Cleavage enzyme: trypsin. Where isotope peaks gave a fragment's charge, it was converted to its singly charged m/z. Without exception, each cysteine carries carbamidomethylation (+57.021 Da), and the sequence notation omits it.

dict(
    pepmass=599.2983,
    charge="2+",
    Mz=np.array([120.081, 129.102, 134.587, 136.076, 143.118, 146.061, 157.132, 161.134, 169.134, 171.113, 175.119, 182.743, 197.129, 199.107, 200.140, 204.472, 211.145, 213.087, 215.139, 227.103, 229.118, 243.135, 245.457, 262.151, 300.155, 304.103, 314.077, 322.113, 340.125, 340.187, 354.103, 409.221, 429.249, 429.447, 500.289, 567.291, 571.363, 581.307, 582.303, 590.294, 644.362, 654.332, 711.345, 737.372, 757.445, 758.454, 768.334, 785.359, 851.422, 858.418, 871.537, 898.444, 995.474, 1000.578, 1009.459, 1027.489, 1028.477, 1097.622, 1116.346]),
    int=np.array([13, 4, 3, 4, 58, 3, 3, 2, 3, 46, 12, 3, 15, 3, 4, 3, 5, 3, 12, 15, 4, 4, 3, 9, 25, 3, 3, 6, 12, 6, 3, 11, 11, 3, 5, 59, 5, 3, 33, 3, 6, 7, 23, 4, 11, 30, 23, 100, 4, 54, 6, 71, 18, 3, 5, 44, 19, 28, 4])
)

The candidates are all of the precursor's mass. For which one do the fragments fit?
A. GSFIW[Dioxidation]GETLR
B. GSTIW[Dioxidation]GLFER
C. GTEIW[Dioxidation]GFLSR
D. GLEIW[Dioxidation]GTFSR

D.

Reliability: 90%
Annotated peaks: 785.359: y6 | 898.444: y7 | 567.291: y5 | 143.118: a2 | 171.113: b2 | 1027.489: y8 | 300.155: b3 | 768.334: y6-NH3 | 120.081: imm F | 175.119: y1 | 215.139: LE-CO internal | 409.221: y3 | 262.151: y2 | 243.135: LE internal | 590.294: precursor-H2O++